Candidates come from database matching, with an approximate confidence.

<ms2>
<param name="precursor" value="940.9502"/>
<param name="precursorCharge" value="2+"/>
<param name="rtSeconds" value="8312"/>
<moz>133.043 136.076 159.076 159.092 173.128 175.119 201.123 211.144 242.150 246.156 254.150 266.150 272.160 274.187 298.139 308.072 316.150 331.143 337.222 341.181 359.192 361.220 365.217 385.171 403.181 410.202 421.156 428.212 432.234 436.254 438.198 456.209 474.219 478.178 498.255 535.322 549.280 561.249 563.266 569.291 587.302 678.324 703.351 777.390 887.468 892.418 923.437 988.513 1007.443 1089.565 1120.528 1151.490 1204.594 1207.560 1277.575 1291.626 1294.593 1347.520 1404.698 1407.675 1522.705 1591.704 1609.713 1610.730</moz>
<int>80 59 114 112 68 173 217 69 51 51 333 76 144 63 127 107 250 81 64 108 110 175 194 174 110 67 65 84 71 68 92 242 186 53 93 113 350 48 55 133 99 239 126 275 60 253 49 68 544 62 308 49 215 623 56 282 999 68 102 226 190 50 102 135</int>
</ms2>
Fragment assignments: 175.119 (y1 +R), 274.187 (y2 +V), 361.220 (y3 +S), 549.280 (y5 +GM), 678.324 (y6 +E), 777.390 (y7 +V), 892.418 (y8 +D), 1007.443 (y9 +D), 1120.528 (y10 +L), 1207.560 (y11 +S), 1294.593 (y12 +S), 1407.675 (y13 +L), 1522.705 (y14 +D), 159.076 (b2 +AS), 272.160 (b3 +L), 359.192 (b4 +S), 474.219 (b5 +D), 587.302 (b6 +L), 1277.575 (y12-NH3), 254.150 (b3-H2O), 341.181 (b4-H2O), 456.209 (b5-H2O), 569.291 (b6-H2O), 173.128 (int(SL-CO)), 201.123 (int(SL)), 298.139 (int(LSD-H2O)), 316.150 (int(LSD)), 403.181 (int(SLSD))
Top hit: ASLSDLSSLDDVEGMSVR
Chance of being right: 0.99
Elemental formula: C76H129N21O32S | Monoisotopic mass: 1879.8833 Da | Bond coverage: 15 of 17 | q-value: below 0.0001 | From protein: E3 ubiquitin-protein ligase RNF34 (RNF34, Q969K3) | Measured neutral mass: 1879.886 Da

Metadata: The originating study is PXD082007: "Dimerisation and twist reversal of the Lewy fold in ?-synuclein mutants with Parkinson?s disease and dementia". The sample was sourced from Homo sapiens. Sample details: material: brain; extract: sarkosyl-insoluble fraction; clinical group: Parkinson's disease; method: label-free LC-MS/MS, Q Exactive Plus. Digestion was done with trypsin. Fragmentation was carried out by HCD.